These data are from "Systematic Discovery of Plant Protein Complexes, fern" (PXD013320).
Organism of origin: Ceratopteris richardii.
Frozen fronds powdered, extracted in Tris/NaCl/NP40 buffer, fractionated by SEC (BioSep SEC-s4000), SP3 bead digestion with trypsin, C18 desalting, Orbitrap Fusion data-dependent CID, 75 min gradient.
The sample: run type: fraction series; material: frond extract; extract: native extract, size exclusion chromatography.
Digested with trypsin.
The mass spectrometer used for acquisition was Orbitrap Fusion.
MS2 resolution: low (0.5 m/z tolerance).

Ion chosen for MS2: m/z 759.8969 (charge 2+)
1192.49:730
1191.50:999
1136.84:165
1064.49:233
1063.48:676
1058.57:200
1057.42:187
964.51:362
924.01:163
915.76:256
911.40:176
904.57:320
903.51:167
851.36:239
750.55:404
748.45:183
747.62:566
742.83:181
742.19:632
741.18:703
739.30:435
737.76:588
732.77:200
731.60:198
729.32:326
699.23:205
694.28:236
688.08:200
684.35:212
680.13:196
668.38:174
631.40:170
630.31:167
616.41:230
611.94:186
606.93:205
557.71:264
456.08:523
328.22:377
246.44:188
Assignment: AM[Oxidation]EIFDQLVQPVL - very high, 99%
Mods: oxidation on M2
Mass error: -0.5 ppm
Intensity explained: 40%
Bond coverage: 6 of 12
Source protein: Omega-hydroxypalmitate O-feruloyl transferase (KP509_05G085100, A0A8T2V0D2)
Residues: 429-441
Taxon: Ceratopteris richardii
Precursor neutral mass: 1517.779 Da
Order not shown by the fragments: A1-I4, D6-Q7, P11-L13
Peaks accounted for: 1191.50: b10 | 1192.49: b10 13C | 1063.48: b9 | 456.08: y4 | 750.55: prec-H2O++ | 328.22: y3 | 964.51: b8 | 851.36: b7 | 1064.49: b9 13C | 1058.57: y9 | 911.40: y8 | 668.38: y6